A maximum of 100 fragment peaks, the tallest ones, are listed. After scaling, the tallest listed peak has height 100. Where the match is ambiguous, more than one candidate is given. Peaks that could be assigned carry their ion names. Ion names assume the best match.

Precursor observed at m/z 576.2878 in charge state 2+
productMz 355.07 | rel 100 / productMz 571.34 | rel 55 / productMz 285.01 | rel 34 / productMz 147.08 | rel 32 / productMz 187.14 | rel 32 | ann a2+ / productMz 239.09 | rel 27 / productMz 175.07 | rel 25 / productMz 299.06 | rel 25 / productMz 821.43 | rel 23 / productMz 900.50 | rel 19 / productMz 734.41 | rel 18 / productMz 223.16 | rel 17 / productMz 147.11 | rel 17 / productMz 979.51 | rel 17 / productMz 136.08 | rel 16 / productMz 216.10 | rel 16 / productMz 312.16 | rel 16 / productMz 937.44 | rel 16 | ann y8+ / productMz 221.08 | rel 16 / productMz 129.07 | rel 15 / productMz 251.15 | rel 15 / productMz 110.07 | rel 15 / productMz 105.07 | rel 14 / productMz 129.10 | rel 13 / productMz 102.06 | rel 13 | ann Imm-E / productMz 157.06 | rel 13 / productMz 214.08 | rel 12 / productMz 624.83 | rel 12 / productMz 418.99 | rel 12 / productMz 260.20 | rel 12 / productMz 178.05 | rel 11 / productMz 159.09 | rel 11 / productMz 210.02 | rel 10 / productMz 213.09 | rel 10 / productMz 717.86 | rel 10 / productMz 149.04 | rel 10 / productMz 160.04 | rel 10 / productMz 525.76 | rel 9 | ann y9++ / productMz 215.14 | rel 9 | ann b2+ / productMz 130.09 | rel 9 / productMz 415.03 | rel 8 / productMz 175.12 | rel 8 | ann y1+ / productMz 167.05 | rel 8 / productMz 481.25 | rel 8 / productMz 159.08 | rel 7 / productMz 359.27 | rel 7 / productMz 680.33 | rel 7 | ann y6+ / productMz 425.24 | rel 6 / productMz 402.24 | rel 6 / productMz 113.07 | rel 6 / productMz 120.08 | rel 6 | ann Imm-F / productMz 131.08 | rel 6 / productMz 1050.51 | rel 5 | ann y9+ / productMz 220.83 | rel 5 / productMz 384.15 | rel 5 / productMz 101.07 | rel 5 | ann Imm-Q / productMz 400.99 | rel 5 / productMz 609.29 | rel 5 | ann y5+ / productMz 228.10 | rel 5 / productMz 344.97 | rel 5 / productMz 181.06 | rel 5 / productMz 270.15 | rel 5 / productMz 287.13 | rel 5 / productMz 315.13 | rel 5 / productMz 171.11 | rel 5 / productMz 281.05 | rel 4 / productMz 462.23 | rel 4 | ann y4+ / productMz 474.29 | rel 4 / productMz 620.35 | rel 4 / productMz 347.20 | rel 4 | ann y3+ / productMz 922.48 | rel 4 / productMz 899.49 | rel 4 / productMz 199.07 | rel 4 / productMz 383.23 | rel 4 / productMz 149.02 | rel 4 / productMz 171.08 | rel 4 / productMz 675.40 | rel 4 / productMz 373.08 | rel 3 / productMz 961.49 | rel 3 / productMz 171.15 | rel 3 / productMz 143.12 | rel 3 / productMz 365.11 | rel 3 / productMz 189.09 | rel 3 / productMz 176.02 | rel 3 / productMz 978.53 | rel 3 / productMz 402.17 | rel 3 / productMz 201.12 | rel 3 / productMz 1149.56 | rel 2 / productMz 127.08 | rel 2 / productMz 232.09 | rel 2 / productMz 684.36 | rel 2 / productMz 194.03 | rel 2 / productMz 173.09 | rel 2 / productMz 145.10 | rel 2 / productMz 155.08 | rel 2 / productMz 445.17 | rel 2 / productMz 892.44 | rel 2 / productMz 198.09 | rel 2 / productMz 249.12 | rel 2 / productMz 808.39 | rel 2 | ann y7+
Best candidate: TIEQAFDATR
Confidence in the match: good
PTMs: none; Bond coverage: 8 of 9; Measured neutral mass: 1150.561 Da

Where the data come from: Digested with trypsin. Measurements were performed with Orbitrap Fusion as the instrument. These are deconvoluted peaks, so an ion of higher charge, the precursor included, can appear at its 1+ m/z.